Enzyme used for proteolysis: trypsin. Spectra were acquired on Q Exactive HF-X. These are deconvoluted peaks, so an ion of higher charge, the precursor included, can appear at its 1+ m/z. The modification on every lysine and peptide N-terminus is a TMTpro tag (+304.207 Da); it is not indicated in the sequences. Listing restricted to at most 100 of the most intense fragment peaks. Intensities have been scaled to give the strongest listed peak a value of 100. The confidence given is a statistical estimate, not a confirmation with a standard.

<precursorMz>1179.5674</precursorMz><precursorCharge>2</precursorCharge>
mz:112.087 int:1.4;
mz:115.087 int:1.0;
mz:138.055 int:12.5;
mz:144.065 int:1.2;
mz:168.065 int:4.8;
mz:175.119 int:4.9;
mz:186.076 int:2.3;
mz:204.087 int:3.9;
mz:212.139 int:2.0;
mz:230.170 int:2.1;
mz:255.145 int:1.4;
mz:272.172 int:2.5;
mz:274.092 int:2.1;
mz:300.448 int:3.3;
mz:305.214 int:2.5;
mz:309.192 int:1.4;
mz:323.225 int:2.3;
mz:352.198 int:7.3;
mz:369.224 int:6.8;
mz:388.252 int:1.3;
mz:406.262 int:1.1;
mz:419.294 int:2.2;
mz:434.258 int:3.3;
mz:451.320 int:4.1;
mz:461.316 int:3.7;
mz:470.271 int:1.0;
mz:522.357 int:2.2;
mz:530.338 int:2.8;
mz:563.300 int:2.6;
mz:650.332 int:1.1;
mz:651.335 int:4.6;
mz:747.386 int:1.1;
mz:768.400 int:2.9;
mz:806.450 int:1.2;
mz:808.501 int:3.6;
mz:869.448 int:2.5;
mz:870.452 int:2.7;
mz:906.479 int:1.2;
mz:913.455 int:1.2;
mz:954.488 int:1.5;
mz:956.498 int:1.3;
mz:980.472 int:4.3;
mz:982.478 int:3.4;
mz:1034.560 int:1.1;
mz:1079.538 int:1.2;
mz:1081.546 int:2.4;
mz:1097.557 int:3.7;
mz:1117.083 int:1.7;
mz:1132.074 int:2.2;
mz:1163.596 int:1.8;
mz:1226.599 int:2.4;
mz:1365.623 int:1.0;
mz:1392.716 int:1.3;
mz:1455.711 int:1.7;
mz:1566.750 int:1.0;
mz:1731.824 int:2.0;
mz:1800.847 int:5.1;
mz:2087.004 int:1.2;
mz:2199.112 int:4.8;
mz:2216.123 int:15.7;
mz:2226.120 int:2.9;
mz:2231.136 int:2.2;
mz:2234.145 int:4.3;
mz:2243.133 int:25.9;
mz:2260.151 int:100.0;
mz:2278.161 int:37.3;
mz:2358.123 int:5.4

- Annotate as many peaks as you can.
  R-NH3 immonium = 112.087 | y1 = 175.119 | y2-NH3 = 255.145 | y2 = 272.172 | intact tag = 305.214 | y3-NH3 = 352.198 | y3 = 369.224 | b1 = 461.316 | y4 = 470.271 | b2-H3PO4 = 530.338 | a3 = 747.386 | y7 = 768.400 | b4-H3PO4 = 806.450 | y8 = 869.448 | y8 isotope = 870.452 | y9-H2O = 980.472 | b6-H3PO4 = 1034.560 | y10-H2O = 1079.538 | y10 = 1097.557 | b7-H3PO4 = 1163.596 | y11 = 1226.599 | precursor = 2358.123

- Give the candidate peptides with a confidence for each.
  RS[Phospho]FEVEEVETPNSTPPR 99%

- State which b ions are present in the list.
  b1.